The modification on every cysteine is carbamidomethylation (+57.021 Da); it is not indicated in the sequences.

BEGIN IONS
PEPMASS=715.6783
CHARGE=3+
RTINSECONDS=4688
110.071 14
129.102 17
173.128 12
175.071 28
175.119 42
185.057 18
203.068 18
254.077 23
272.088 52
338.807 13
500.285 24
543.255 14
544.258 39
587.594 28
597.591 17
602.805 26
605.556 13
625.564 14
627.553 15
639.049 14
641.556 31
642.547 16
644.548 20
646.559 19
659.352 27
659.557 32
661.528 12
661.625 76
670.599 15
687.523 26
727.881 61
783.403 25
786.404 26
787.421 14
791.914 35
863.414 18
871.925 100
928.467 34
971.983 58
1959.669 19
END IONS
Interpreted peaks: 175.12 y1, 500.29 y4, 786.40 y7, 602.81 y10++, 659.35 y11++, 727.88 y12++, 791.91 y13++, 871.93 y14++, 928.47 y15++, 971.98 y16++, 203.07 b2, 783.40 y13-NH3++, 863.41 y14-NH3++, 185.06 b2-H2O, 272.09 b3-H2O, 175.07 a2, 110.07 immonium H
Likeliest peptide: DSSLCQHLFRDASQPVER (confident)
Modified residues: only the fixed ones
Elemental formula: C89H141N29O31S
Error: +2.9 ppm
Observed mass: 2144.013 Da

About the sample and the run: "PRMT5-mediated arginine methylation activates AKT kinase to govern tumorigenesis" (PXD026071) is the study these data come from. The biological material was derived from Homo sapiens. HA-AKT1 immunoprecipitated from transfected HEK293T cells, SDS-PAGE band excised, trypsin digested; EASY nLC 1200, C18 50 cm column, 180 min gradient; Orbitrap Fusion Lumos DDA with HCD; MaxQuant search. Conditions of this sample: strain: HEK293T; material: cells; genotype: HA-AKT1 overexpression; time: 48 h post transfection; extract: HA immunoprecipitation, AKT1 gel band. Proteins were cut into peptides with trypsin. Tandem mass spectra were obtained on Orbitrap Fusion Lumos by means of HCD fragmentation.